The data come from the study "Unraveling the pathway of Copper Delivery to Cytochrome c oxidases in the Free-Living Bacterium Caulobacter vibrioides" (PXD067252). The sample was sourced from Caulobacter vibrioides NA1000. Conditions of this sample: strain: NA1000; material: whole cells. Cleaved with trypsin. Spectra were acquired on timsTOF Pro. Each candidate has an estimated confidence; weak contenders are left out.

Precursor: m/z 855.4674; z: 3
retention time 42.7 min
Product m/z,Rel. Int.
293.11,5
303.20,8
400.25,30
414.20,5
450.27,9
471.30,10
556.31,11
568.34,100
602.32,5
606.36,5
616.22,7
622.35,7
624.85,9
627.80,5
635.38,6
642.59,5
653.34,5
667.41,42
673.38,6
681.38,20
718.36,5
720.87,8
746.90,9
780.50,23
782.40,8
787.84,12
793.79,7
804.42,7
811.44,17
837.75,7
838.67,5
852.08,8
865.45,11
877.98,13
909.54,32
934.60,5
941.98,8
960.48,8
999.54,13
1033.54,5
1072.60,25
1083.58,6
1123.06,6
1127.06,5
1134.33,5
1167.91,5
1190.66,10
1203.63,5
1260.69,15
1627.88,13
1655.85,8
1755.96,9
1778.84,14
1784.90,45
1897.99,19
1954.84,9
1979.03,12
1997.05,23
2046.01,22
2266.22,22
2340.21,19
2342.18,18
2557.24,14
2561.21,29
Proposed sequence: GQIDQIRPGPVVTMYELVPAPGVK (confidence 0.99)
Modifications: none
Monoisotopic mass: 2563.3832 Da
Mass error: -1.1 ppm
Explained intensity: 57%
Bonds covered: 13 of 23
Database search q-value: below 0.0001
Protein match: DNA translocase FtsK (ftsK, Q9A262)
Position in protein: 362-385
Protein's organism: Caulobacter vibrioides
Residues the ladder does not order: G1-I3, Q5-R7, P8-V12, G22-K24
What each peak is: 568.34 (y6) | 1784.90 (b16) | 667.41 (y7) | 909.54 (y9) | 400.25 (y4) | 1072.60 (y10) | 780.50 (y8) | 1997.05 (b18) | 2266.22 (y21) | 681.38 (b13^2+) | 1897.99 (b17) | 811.44 (b7) | 1260.69 (b12) | 1979.03 (b18-H2O) | 471.30 (y5) | 450.27 (int PGPVV) | 746.90 (b14^2+) | 1655.85 (b15) | 303.20 (y3) | 622.35 (b12-NH3^2+) | 414.20 (b4) | 602.32 (y11^2+) | 293.11 (int YE) | 1203.63 (y11)